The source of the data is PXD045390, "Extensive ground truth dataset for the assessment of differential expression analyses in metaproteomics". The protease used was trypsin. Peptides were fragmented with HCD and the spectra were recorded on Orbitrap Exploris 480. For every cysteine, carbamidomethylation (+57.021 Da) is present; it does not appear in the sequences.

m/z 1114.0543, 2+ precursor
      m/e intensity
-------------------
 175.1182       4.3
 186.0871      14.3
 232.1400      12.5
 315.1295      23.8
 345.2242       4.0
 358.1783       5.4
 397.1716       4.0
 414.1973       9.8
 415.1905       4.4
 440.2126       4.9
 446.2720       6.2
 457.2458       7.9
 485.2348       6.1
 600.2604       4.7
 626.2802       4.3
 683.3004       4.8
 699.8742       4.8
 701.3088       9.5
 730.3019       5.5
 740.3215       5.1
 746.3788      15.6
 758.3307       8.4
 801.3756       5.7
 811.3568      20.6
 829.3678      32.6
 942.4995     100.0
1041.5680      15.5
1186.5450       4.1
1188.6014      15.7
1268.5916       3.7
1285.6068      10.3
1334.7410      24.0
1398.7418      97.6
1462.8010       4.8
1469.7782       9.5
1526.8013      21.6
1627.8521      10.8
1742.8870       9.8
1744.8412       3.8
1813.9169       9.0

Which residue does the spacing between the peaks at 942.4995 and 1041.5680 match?
Gap of 99.0685 observed, consistent with residue mass 99.0684 for valine (V).

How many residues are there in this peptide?
22 residues.

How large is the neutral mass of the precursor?
Take the m/z, subtract 1.00728, multiply what remains by 2, and you get 2226.094 Da.

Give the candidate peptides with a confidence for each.
GQEVADTGAPIM(+15.99)VPVGNETLGR
ID confidence: firm

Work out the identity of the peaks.
175.1182: y1, 186.0871: b2, 232.1400: y2, 315.1295: b3, 345.2242: y3, 358.1783: PIM(+15.99) internal, 397.1716: b4-NH3, 414.1973: b4, 446.2720: y4, 457.2458: PIM(+15.99)V internal, 485.2348: b5, 600.2604: b6, 683.3004: b7-H2O, 699.8742: y13 2+, 701.3088: b7, 740.3215: b8-H2O, 746.3788: y7, 758.3307: b8, 801.3756: a9, 811.3568: b9-H2O, 829.3678: b9, 942.4995: y9, 1041.5680: y10, 1186.5450: b12, 1188.6014: y11, 1268.5916: b13-NH3, 1285.6068: b13, 1334.7410: y13-CH4SO, 1398.7418: y13, 1462.8010: y15-CH4SO, 1469.7782: y14, 1526.8013: y15, 1627.8521: y16, 1742.8870: y17, 1813.9169: y18

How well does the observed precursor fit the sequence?
That is an error of -0.4 ppm, since the calculated m/z is 1114.0548.

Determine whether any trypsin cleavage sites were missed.
Count: 0.